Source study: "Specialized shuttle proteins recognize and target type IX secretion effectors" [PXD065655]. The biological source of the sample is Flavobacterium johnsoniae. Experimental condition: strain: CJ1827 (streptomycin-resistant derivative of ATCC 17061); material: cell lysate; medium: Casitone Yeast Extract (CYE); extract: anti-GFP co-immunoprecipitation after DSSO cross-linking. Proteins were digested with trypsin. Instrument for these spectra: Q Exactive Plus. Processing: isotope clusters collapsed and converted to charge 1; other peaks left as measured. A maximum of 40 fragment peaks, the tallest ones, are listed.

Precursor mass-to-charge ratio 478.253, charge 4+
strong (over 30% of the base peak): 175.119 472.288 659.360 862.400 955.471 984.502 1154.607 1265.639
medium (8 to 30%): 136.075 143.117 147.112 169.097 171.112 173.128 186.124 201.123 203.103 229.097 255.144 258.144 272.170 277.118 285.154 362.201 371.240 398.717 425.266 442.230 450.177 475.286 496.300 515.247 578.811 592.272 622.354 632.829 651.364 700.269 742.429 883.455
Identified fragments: imm. Y 136.075 | int GL-CO 143.117 | int GL 171.112 | y1 175.119 | a2 203.103 | int QGV 285.154 | y6^2 398.717 | y3 425.266 | y7^2 442.230 | y4 496.300 | b5 515.247 | y11-H2O^2 632.829 | y5 659.360 | y7 883.455 | y8 984.502 | y10 1154.607 | y11-NH3 1265.639
Proposed peptide: TEQGVIQGLTSHYAHLR (99%)
Modified residues: none | Elemental formula: C83H132N26O26 | Calculated mass: 1908.9806 Da | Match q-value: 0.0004 | Measured neutral mass: 1908.983 Da | Order not fixed by the main ion series: T1-V5, I6-Q7, G8-L9, H15-L16